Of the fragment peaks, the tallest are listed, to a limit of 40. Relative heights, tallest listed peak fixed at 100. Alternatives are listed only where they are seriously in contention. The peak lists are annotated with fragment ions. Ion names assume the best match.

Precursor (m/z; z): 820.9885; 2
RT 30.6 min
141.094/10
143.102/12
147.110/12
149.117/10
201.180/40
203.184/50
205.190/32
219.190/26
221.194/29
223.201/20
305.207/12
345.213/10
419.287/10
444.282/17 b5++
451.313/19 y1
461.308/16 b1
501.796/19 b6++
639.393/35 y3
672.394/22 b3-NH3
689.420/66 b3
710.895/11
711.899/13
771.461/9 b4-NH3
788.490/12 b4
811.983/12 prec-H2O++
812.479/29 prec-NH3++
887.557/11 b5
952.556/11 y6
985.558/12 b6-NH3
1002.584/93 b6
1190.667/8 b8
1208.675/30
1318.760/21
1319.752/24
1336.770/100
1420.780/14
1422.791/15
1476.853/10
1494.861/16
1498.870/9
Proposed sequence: [+304.2054]-RLDVVDTSK[+304.2054]
Confidence in the match: 0.99
Modifications: an iTRAQ 8-plex tag on the N-terminus and an iTRAQ 8-plex tag on K9; Molecular formula: C57[13C]14H125N19[15N]2O22; Calculated monoisotopic mass: 1639.9718 Da; Matched intensity: 42%; Bonds covered: 6 of 8; Precursor neutral mass: 1639.962 Da

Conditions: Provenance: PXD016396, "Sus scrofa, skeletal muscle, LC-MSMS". The sample is from Sus scrofa domesticus. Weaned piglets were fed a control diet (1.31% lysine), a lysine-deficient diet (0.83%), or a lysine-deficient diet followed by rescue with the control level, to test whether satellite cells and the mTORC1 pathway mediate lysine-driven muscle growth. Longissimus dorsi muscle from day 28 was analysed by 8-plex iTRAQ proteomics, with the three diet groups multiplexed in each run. Recorded for this sample: run type: fraction series; strain: Duroc x Landrace x Large White crossbred; material: longissimus dorsi skeletal muscle; multiplexed diets: control (1.31% lysine), lysine deficiency (0.83% lysine), lysine rescue, pooled reference; fraction: 12. The proteins were cleaved with trypsin. The fragmentation method was HCD, and the measurements were made on Orbitrap Fusion.